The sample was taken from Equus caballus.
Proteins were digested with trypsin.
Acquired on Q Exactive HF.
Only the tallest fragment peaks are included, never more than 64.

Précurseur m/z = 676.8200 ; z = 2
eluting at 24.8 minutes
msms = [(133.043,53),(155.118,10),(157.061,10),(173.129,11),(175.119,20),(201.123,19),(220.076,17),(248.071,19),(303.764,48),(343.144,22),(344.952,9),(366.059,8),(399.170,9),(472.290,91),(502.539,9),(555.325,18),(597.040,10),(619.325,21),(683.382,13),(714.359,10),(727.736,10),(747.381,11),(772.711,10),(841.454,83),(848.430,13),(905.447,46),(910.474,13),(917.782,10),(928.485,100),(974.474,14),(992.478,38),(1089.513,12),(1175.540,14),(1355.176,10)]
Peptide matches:
- ISC[Carbamidomethyl]SGTQM[Oxidation]PTVR: near certain, 99%
Theoretical neutral mass: 1351.6224 Da
Precursor mass error: +2.2 ppm
Share of listed intensity explained: 72%
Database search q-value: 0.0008
Species: Equus caballus
Observed mass: 1351.625 Da
Stretches of unproven order: I1-S2, P9-V11
Marked peaks: 133.043 = C(cam) immonium, 173.129 = a2, 175.119 = y1, 201.123 = b2, 343.144 = b3-H2O, 472.290 = y4, 555.325 = y5-CH4SO, 619.325 = y5, 683.382 = y6-CH4SO, 747.381 = y6, 841.454 = y8-CH4SO, 848.430 = y7, 905.447 = y8, 928.485 = y9-CH4SO, 974.474 = y9-H2O, 992.478 = y9, 1175.540 = y11-CH4SO